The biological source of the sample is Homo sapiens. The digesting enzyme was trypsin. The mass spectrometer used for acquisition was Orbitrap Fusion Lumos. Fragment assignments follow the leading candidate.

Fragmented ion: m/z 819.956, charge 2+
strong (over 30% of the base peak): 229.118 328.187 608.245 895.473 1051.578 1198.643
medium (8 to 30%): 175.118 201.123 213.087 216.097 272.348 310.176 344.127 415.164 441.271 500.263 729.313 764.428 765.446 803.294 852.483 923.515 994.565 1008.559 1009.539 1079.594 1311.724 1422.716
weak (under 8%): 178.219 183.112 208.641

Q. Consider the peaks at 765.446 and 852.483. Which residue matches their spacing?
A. Difference 87.037, in line with serine (S) (residue mass 87.032).

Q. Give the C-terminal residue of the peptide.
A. Lysine (K)

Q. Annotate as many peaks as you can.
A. 765.446 -> y6, 852.483 -> y7, 923.515 -> y8, 994.565 -> y9, 1051.578 -> y10, 1198.643 -> y11, 1311.724 -> y12, 229.118 -> b2, 328.187 -> b3, 441.271 -> b4, 310.176 -> b3-H2O, 201.123 -> a2

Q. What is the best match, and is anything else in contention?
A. EVVIFGAASELFTKK
Confidence in the match: 99%
Alternative assignments: none

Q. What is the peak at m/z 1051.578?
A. The peak at m/z 1051.578 is the ion y10, which here means the last 10 residues (GAASELFTKK), charge 1+.

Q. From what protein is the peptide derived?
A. Hydroxymethylglutaryl-CoA lyase, mitochondrial (HMGCL, P35914), residues 123 to 137.

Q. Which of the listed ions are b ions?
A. b2, b3 and b4.

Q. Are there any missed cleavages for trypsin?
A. 1 found, after K14.